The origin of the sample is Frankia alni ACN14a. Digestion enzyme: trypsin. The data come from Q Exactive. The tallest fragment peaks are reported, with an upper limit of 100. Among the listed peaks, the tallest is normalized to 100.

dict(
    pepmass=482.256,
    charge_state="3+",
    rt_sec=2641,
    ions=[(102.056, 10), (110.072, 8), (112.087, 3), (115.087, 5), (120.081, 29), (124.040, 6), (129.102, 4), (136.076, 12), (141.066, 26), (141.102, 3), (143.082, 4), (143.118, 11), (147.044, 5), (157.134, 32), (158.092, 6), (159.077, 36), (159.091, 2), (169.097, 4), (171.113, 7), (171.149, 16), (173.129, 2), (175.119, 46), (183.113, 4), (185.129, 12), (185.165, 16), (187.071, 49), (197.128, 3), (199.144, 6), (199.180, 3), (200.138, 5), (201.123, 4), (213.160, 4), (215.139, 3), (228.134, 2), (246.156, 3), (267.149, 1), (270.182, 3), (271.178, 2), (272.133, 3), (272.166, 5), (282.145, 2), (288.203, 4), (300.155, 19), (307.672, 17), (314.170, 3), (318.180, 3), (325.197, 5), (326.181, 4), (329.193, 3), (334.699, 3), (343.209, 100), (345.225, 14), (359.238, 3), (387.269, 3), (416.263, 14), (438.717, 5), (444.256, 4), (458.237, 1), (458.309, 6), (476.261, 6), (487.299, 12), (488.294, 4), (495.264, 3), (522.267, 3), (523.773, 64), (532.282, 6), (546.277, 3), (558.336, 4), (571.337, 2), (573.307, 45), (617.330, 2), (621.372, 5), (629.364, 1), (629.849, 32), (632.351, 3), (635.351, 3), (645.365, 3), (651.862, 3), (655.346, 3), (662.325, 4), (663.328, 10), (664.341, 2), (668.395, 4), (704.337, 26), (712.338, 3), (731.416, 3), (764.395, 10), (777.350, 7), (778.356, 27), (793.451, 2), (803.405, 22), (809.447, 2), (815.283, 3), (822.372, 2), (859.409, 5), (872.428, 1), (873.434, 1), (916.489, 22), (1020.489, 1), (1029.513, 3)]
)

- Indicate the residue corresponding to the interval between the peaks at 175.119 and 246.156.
  The spacing of 71.037 matches alanine (A), whose residue mass is 71.037.

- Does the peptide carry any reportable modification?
  Modifications to report: none.

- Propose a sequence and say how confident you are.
  GELVGLFDRDPAR, firm

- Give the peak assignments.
  102.056 [immonium E] | 112.087 [immonium R-17] | 120.081 [immonium F] | 141.102 [int. PA-28] | 143.118 [int. GL-28] | 158.092 [y1-17] | 159.077 [a2] | 169.097 [int. PA] | 171.113 [int. GL] | 175.119 [y1] | 185.165 [int. LV-28] | 187.071 [b2] | 213.160 [int. LV] | 246.156 [y2] | 270.182 [int. LVG] | 272.133 [int. DR] | 282.145 [b3-18] | 300.155 [b3] | 307.672 [y5(2+)] | 318.180 [int. GLF] | 325.197 [y3-18] | 326.181 [y3-17] | 343.209 [y3] | 438.717 [y7(2+)] | 458.237 [y4] | 495.264 [y8(2+)] | 523.773 [y9(2+)] | 573.307 [y10(2+)] | 629.849 [y11(2+)] | 712.338 [y6-17] | 859.409 [y7-17] | 1029.513 [y9-17]

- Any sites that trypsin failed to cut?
  The number of missed sites is 1: after R9.

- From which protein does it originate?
  Oxygenase subunit protein (FRAAL1810, Q0RPR9), residues 148 to 160.